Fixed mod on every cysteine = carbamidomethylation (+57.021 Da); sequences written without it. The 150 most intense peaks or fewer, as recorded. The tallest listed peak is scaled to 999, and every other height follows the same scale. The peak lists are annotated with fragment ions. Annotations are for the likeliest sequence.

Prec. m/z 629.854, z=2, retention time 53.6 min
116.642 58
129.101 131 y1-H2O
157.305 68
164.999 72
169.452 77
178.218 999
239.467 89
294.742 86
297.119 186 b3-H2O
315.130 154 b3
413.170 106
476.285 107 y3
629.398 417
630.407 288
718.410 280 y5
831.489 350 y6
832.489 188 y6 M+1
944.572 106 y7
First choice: ENALLELSK[GG]K
Assignment confidence: strong, 90%
Theoretical neutral mass: 1257.6929 Da
Matched intensity: 40%
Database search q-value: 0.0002
Species: Homo sapiens
Order not shown by the fragments: E1-A3, E6-L7, S8-K10

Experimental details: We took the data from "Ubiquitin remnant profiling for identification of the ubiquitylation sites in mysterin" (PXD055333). Derived from Homo sapiens. Conditions of this sample: strain: HEK293T; material: cells; genotype: mysterin RZ finger mutant (H4509A) overexpression; extract: K-ε-GG ubiquitin remnant peptide enrichment. Digestion of the proteins employed trypsin. MS/MS on Orbitrap Fusion Lumos, fragmentation by HCD.